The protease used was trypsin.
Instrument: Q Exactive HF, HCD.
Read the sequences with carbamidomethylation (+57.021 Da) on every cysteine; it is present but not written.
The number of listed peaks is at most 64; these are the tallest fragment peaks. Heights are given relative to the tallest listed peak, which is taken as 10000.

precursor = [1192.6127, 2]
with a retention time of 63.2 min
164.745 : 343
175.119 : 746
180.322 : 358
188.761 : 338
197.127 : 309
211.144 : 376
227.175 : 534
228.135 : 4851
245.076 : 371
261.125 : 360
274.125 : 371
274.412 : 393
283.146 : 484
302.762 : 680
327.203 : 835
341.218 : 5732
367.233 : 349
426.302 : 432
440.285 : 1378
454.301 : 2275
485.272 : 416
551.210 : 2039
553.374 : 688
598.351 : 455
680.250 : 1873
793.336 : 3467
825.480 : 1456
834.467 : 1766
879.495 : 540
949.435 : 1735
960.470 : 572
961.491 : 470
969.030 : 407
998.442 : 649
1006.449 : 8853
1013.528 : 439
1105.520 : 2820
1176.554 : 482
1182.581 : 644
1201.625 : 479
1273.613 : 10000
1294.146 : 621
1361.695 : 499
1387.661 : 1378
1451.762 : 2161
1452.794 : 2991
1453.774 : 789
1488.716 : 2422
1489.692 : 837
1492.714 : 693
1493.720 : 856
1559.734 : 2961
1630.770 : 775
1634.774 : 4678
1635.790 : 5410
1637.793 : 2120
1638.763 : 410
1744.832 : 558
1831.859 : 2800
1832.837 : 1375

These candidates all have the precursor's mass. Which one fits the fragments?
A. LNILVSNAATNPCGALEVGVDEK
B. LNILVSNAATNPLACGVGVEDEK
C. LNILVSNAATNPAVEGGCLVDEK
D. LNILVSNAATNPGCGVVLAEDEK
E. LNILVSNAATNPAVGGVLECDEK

The answer is E. Matched ions (b and y): 13 for A, 13 for B, 15 for C, 13 for D and 19 for E.

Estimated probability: 99%
Identified fragments:
- 227.175: int IL
- 228.135: b2
- 245.076: int DE
- 327.203: int GGVL
- 341.218: b3
- 440.285: int NILV
- 454.301: b4
- 551.210: y4
- 553.374: b5
- 680.250: y5
- 793.336: y6
- 825.480: b8
- 879.495: b9-NH3
- 949.435: y8
- 1006.449: y9
- 1105.520: y10
- 1176.554: y11
- 1273.613: y12
- 1387.661: y13
- 1488.716: y14
- 1559.734: y15
- 1630.770: y16
- 1744.832: y17
- 1831.859: y18